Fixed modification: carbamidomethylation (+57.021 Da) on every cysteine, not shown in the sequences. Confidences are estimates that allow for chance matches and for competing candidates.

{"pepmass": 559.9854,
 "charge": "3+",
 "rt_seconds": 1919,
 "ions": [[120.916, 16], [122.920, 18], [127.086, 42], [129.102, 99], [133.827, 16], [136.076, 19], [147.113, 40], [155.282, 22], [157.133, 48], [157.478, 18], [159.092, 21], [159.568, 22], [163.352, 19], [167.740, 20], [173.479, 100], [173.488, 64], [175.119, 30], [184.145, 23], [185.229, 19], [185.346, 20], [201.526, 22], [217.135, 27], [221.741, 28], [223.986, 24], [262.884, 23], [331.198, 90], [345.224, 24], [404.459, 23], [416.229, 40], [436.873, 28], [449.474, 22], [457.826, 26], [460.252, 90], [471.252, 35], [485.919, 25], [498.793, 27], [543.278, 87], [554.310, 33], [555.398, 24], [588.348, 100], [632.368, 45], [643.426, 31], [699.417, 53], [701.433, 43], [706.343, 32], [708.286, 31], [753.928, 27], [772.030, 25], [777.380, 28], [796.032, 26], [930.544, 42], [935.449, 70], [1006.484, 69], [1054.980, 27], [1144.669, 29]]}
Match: GPNKHTLTQIKDAVR (confident, 99%)
Molecular formula: C72H124N24O22 | Monoisotopic mass: 1676.9322 Da | Precursor error: +1.3 ppm | Explained intensity: 27% | Bonds covered: 7 of 14 | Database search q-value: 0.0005 | Protein match: T-complex protein 1 subunit zeta (CCT6A, P40227) | Organism: Homo sapiens | Order not shown by the fragments: G1-H5, T6-L7, T8-Q9, A13-V14
Assigned peaks:
175.119: y1
345.224: y3
460.252: y4
588.348: y5
701.433: y6
930.544: y8
1144.669: y10
632.368: y11-H2O++
753.928: y13-NH3++
416.229: b8-H2O++
127.086: a2
554.310: precursor-NH3+++

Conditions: Sample from Homo sapiens. The sample: strain: HEK293 (PKR suppressed); material: cells; time: 48 h after transfection; extract: GFP-Trap pull-down, tryptic digest. Proteins were cut into peptides with trypsin. The instrument was Orbitrap Fusion.